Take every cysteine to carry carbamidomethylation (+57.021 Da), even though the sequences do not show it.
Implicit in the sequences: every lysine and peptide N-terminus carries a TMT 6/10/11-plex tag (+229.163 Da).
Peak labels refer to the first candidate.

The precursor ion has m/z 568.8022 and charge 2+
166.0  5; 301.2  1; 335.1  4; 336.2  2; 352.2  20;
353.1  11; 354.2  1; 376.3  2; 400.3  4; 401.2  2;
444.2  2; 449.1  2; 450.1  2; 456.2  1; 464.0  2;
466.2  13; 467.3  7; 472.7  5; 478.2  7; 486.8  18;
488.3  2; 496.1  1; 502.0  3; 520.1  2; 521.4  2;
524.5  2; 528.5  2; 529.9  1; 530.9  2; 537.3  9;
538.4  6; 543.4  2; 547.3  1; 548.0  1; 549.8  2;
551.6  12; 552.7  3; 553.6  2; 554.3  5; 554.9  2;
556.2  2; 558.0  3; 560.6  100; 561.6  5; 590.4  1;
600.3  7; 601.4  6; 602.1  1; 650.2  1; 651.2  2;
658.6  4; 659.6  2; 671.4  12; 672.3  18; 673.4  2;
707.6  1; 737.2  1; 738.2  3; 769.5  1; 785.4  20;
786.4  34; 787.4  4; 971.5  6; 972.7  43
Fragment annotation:
  166.0 y1
  352.2 y2
  466.2 y3
  537.3 y4
  400.3 b2
  600.3 b4
  671.4 b5
  785.4 b6
  971.5 b7
  335.1 y2-NH3
  449.1 y3-NH3
  520.1 y4-NH3
  560.6 parent-NH3^2+
Interpretation: GISLANWM(ox) [almost certain]
Modified residues: oxidation on M8
Molecular formula: C48[13C]4H82N11[15N]O14S
Monoisotopic mass: 1135.5899 Da
Protein: Lysozyme C (LYZ, P61626)
Position in protein: 40-47

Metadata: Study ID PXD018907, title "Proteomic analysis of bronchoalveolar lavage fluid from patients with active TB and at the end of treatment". The sample derives from Homo sapiens. The enzyme used for digestion was trypsin. MS instrument: Orbitrap Fusion Lumos | fragmentation: CID. Low-resolution MS/MS; allow 0.5 m/z on fragment masses.